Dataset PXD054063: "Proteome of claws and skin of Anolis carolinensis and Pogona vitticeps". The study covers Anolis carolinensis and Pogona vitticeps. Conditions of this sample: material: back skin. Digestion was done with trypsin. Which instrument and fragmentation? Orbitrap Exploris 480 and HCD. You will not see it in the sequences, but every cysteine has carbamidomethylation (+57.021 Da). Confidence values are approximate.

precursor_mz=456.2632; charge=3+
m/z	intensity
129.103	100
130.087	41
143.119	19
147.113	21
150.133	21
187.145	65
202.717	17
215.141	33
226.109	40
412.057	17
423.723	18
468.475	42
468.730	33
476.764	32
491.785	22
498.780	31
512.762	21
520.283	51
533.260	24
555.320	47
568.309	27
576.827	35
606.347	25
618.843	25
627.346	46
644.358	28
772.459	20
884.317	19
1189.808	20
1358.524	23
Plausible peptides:
1. ITISHK(carb)GRFHK - low
Observed mass: 1365.768 Da
Fragment ions:
129.103	100	y1-H2O
130.087	41	y1-NH3
143.119	19	unknown
147.113	21	y1
150.133	21	unknown
187.145	65	a2
202.717	17	unknown
215.141	33	b2
226.109	40	unknown
412.057	17	unknown
423.723	18	unknown
468.475	42	unknown
468.730	33	unknown
476.764	32	y7²⁺
491.785	22	unknown
498.780	31	unknown
512.762	21	unknown
520.283	51	y8²⁺
533.260	24	unknown
555.320	47	unknown
568.309	27	y9-NH3²⁺
576.827	35	y9²⁺
606.347	25	unknown
618.843	25	y10-NH3²⁺
627.346	46	y10²⁺
644.358	28	y5
772.459	20	unknown
884.317	19	unknown
1189.808	20	unknown
1358.524	23	unknown